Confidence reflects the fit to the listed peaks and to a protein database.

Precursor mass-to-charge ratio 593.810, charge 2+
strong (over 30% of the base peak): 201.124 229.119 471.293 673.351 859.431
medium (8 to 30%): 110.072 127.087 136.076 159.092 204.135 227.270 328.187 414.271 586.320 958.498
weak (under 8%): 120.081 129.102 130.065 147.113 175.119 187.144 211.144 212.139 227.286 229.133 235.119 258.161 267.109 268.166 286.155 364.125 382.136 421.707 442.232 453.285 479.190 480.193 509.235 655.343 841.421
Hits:
1. DLVWSDGPLGK (confidence 99%)
Modified residues: none; Elemental formula: C54H83N13O17; Calculated monoisotopic mass: 1185.6030 Da; Matched intensity: 78%; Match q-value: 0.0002; Specificity: one end was not made by the enzyme
Peak labels:
201.124: a2
229.119: b2
859.431: y8
673.351: y7
471.293: y5
159.092: immonium W
204.135: y2
958.498: y9
586.320: y6
414.271: y4
328.187: b3
129.102: y1-H2O
841.421: y8-H2O
258.161: internal-VW-CO
147.113: y1
286.155: internal-VW
211.144: internal-PL
421.707: y8-NH3^2
268.166: internal-GPL
655.343: y7-H2O

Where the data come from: Digested with trypsin. The data were collected using HCD fragmentation.